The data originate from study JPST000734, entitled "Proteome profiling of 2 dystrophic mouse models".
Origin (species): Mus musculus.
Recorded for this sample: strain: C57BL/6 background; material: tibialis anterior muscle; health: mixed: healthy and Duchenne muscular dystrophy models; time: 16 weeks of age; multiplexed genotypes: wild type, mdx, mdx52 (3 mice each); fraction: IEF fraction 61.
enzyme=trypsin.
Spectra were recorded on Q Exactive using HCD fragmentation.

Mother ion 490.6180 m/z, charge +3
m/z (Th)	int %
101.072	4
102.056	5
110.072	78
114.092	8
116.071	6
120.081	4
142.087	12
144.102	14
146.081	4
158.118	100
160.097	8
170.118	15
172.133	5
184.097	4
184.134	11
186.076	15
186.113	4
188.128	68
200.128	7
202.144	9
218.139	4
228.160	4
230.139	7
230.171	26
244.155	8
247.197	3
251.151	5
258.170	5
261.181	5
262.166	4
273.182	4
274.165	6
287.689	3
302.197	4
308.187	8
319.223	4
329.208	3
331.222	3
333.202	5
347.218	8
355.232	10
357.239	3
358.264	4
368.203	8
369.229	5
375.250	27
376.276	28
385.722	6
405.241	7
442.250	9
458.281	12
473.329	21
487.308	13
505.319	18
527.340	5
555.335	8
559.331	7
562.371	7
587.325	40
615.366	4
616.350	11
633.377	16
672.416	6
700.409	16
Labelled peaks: y1 (376.276), y2 (505.319), y3 (633.377), y4(2+) (385.722), b1 (458.281), b2 (587.325), b3 (700.409), y1-H2O (358.264), y2-H2O (487.308), y2-H2O(2+) (244.155), y3-H2O (615.366), y3-NH3 (616.350), y3-H2O(2+) (308.187), a2 (559.331), a3 (672.416), imm. Q (101.072), imm. E (102.056), imm. H (110.072), tag ion (230.171)
Shortlist:
1. (+229.16)-K(+100.02)EIHQEK(+229.16), fairly confident
PTMs: a TMT 6/10/11-plex tag on the N-terminus, succinylation on K1 and a TMT 6/10/11-plex tag on K7
Precursor mass error: +2.1 ppm
Intensity explained: 39%
Backbone bonds with an ion: 6 of 6
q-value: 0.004
From protein: Triadin (Trdn, E9Q9K5)
Location: 142-148
Species: Mus musculus
Neutral mass: 1468.832 Da